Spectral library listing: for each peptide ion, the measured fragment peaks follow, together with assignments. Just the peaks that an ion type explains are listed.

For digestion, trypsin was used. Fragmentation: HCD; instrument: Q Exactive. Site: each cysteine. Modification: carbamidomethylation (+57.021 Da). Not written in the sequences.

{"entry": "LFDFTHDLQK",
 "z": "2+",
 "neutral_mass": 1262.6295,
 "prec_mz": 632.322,
 "productMz": [110.07,120.08,129.10,130.09,147.11,233.17,261.16,376.19,493.24,502.25,503.28,575.78,640.34,741.39,876.39,888.46,1003.49],
 "y": [5,100,6,3,9,27,8,8,5,8,5,9,7,11,6,8,22],
 "assignment": ["H immonium","F immonium","y1-18","y1-17","y1","a2","b2","b3","y8-18^2","y8^2","y4","y9^2","y5","y6","b7","y7","y8"]}
Match confidence: firm

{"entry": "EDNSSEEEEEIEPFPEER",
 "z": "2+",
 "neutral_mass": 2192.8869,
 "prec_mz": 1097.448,
 "productMz": [175.12,227.07,245.08,259.09,304.16,341.11,346.12,359.12,370.13,388.14,428.14,446.15,515.18,517.18,530.26,644.22,645.21,662.23,677.33,773.25,774.38,791.27,886.41,902.30,903.43,920.31,1016.51,1031.35,1032.34,1049.35,1145.55,1160.38,1161.38,1178.39,1274.60,1291.48,1386.62,1403.64,1514.66,1532.69,1643.71,1661.72,1748.76,1835.78],
 "y": [7,4,4,6,11,8,3,4,4,5,10,5,5,2,50,6,3,4,6,7,100,5,5,5,52,4,19,4,3,5,21,3,5,8,20,4,2,18,3,13,2,7,8,2],
 "assignment": ["y1","b2-18","b2","int EE","y2","b3-18","int SEE","b3","int EEE-18","int EEE","b4-18","b4","b5-18","int EEEE","y4","b6-18","b6-17","b6","y5","b7-18","y6","b7","y7-17","b8-18","y7","b8","y8","b9-18","b9-17","b9","y9","b10-18","b10-17","b10","y10","b11","y11-17","y11","y12-18","y12","y13-18","y13","y14","y15"]}
Match confidence: firm

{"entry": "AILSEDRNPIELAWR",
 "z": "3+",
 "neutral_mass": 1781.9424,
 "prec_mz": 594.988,
 "productMz": [157.13,175.12,185.13,432.24,545.32,577.83,635.34,674.36,699.86,743.38,791.41,799.92,884.50,899.46],
 "y": [58,22,29,6,11,10,13,27,11,55,8,100,5,12],
 "assignment": ["a2","y1","b2","y3","y4","y9^2","y10^2","y5","y11^2","y12^2","y13-17^2","y13^2","y7","b8"]}
Match confidence: firm

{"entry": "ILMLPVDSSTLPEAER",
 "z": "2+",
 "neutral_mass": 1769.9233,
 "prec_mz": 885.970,
 "productMz": [104.05,169.13,175.12,197.13,199.18,217.14,227.18,245.13,312.16,358.22,375.20,399.19,443.30,471.30,486.22,601.29,641.82,650.82,707.36,714.38,815.43,902.46,989.49,1104.52,1203.59,1282.63,1300.64,1413.72,1544.77],
 "y": [5,5,3,4,11,7,53,6,4,42,2,2,5,3,2,16,2,16,6,3,4,6,14,16,7,3,100,6,5],
 "assignment": ["M immonium","int PV-28","y1","int PV","a2","int LM-28","b2","int LM","int PVD","b3","y3","int PVDS","a4","b4","int PVDSS","y5","y12-18^2","y12^2","y13^2","y6","y7","y8","y9","y10","y11","y12-18","y12","y13","y14"]}
Match confidence: firm

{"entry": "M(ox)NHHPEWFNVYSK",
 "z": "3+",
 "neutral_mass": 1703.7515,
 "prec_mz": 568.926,
 "productMz": [110.07,120.08,129.10,130.09,136.08,147.11,159.09,199.11,234.15,335.15,381.65,397.21,399.15,472.21,479.25,496.28,508.21,536.20,547.60,585.29,605.25,610.32,757.39,943.46],
 "y": [90,96,92,45,100,91,68,31,64,19,23,41,27,12,43,12,30,49,21,32,71,31,35,45],
 "assignment": ["H immonium","F immonium","y1-18","y1-17","Y immonium","y1","W immonium","y3^2","y2","b3-64","b6^2","y3","b3","b4-64","y4-17","y4","a4","b4","parent-64^3","y9^2","b9^2","y5","y6","y7"]}
Match confidence: firm

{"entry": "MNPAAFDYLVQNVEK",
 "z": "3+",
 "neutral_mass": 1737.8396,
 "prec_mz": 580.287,
 "productMz": [101.07,102.06,104.05,120.08,129.10,130.07,130.09,136.08,141.10,147.11,169.10,201.12,228.13,229.06,229.12,240.13,246.09,258.14,263.10,276.16,342.18,375.22,441.25,468.19,485.22,489.27,502.23,599.32,600.31,617.33,716.40,747.32,829.48,910.38],
 "y": [5,6,26,41,20,5,17,100,13,22,20,22,11,4,14,22,19,9,5,10,15,12,5,6,13,22,39,10,22,39,89,12,27,9],
 "assignment": ["Q immonium","E immonium","M immonium","F immonium","y1-18","y2-17^2","y1-17","Y immonium","int PA-28","y1","int PA","int VE-28","int VQ","b2-17","int VE","int PAA","b2","y2-18","int FD","y2","int VQN","y3","int VQNV","b5-17","b5","y4","int PAAFD","y5-18","y5-17","y5","y6","b7","y7","b8"]}
Match confidence: firm